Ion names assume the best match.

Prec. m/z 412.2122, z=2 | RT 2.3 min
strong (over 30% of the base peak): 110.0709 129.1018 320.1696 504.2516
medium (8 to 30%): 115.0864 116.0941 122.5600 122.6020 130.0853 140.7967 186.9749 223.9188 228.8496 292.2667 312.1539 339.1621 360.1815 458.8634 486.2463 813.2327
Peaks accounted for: 320.1696 b2, 486.2463 y5-H2O, 504.2516 y5
ID: YRGGNTR
Certainty: 0.55
Precursor neutral mass: 822.410 Da

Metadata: Sample conditions: material: cells. Cleavage enzyme: trypsin. The mass spectrometer was Orbitrap Fusion Lumos.